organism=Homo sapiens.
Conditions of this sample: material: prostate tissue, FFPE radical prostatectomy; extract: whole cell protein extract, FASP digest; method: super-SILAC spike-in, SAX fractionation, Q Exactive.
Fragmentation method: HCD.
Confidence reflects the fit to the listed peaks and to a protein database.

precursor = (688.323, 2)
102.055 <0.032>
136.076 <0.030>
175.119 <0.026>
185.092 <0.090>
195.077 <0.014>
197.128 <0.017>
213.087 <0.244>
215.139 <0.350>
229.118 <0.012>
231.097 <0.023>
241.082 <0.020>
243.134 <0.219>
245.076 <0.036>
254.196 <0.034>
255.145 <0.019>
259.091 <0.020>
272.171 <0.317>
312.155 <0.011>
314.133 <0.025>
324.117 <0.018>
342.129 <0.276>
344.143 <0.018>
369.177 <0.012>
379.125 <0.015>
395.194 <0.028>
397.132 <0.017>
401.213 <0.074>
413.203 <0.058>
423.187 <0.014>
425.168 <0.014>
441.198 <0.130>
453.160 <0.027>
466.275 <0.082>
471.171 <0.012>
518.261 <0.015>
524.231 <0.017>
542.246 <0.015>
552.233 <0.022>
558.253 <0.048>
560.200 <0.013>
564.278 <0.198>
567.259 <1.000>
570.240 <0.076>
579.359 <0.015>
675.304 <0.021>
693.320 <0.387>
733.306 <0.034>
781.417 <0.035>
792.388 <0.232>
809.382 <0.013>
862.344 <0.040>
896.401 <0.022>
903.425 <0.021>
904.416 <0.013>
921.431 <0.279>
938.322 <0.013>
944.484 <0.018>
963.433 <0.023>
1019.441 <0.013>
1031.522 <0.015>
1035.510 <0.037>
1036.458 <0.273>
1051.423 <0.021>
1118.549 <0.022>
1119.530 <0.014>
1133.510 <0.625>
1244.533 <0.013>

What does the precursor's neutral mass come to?
The value is 1374.631 Da, the product of (m/z − 1.00728) and 2.

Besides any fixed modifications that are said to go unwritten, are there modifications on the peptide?
The answer is no.

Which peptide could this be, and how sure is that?
LEPDEVEYEPR (99%)

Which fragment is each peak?
mz,ion
567.259,y9^2
1133.510,y9
693.320,y5
215.139,a2
272.171,y2
921.431,y7
342.129,int. EPD
1036.458,y8
213.087,int. PD
792.388,y6
243.134,b2
564.278,y4
441.198,int. PDEV
185.092,int. PD-28
570.240,int. PDEVE
401.213,y3
558.253,y9-18^2
245.076,int. DE
733.306,int. PDEVEY
102.055,imm(E)
136.076,imm(Y)
175.119,y1
903.425,y7-18
675.304,y5-18
255.145,y2-17
324.117,int. EPD-18
344.143,int. DEV
1244.533,y10-18
229.118,int. EV
471.171,int. EPDE

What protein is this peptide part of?
Leucyl-cystinyl aminopeptidase (LNPEP, Q9UIQ6), residues 39 to 49.